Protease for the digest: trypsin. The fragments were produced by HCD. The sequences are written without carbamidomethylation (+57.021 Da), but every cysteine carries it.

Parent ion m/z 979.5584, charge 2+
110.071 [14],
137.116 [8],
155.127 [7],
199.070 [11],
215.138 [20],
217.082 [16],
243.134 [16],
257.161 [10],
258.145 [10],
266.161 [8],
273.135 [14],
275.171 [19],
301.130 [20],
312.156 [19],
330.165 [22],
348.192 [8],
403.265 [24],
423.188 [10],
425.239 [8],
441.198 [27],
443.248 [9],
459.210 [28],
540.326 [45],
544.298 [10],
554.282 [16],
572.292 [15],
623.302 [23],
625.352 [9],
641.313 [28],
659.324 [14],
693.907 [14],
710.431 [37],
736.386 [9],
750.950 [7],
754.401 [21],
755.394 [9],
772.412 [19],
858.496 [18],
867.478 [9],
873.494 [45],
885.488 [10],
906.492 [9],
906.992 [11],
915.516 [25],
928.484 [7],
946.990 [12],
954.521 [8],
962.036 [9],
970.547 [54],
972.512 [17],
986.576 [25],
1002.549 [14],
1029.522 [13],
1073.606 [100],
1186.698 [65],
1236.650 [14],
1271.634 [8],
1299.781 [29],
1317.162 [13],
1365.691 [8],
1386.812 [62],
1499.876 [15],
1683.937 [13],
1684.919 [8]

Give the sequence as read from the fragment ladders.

Neutral precursor mass: 1957.102 Da, from m/z 979.5584 at charge 2+.

The y series goes from the C-terminus, and its starting value is water plus a proton (19.018):
y2 275.171: +256.153 = a gap that may be K + Q (this step gives no order)
y3 403.265: +128.094 = K
y4 540.326: +137.061 = H
y6 710.431: +170.105 = a gap that may be A + V, or G + L/I (this step gives no order)
y7 873.494: +163.063 = Y
y8 986.576: +113.082 = L/I
y9 1073.606: +87.030 = S
y10 1186.698: +113.092 = L/I
y11 1299.781: +113.083 = L/I
y12 1386.812: +87.031 = S
Spacing between the final y ion and MH+: 571.30 = a gap, not read here

b ladder, read from the N-terminal end, beginning with a proton (1.007):
b2 243.134: +242.127 = a gap that may be E + L/I, or K + N (this step gives no order)
b3 330.165: +87.031 = S
b4 459.210: +129.045 = E
b5 572.292: +113.082 = L/I
b6 659.324: +87.032 = S
b7 772.412: +113.088 = L/I
b8 885.488: +113.076 = L/I
b9 972.512: +87.024 = S
b? 1683.937: +711.425 = a gap, not read here
Gap from the last b ion to MH+ - H2O: 256.16 = a gap that may be K + Q (this step gives no order)

Reading, N- to C-terminus: <gap 242.127>SELSLLSLY<gap 170.105>HK<gap 256.153> (unresolved stretches are given as masses). L stands for leucine or isoleucine, which have the same mass.

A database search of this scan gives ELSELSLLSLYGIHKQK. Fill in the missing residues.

EL weighs 242.127, for the gap of 242.127.
GI weighs 170.106, for the gap of 170.105.
QK weighs 256.154, for the gap of 256.153.
Total: 1957.088 Da calculated, 1957.102 Da from the precursor.

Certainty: confident
Peak assignments: {"y2+": 275.171, "y3+": 403.265, "y4+": 540.326, "y6+": 710.431, "y7+": 873.494, "y8+": 986.576, "y9+": 1073.606, "y10+": 1186.698, "y11+": 1299.781, "y12+": 1386.812, "y12++": 693.907, "y13+": 1499.876, "y15++": 858.496, "b2+": 243.134, "b3+": 330.165, "b4+": 459.210, "b5+": 572.292, "b6+": 659.324, "b7+": 772.412, "b8+": 885.488, "b9+": 972.512, "b15+": 1683.937, "b16++": 906.492, "y2-H2O+": 257.161, "y2-NH3+": 258.145, "b3-H2O+": 312.156, "b4-H2O+": 441.198, "b5-H2O+": 554.282, "b6-H2O+": 641.313, "b7-H2O+": 754.401, "b8-H2O+": 867.478, "b9-H2O+": 954.521, "a2+": 215.138, "a5+": 544.298, "prec-H2O++": 970.547, "int. SE-H2O": 199.070, "int. SE": 217.082, "int. HK": 266.161, "int. LSEL": 443.248, "immonium H": 110.071, "b16++ isotope": 906.992}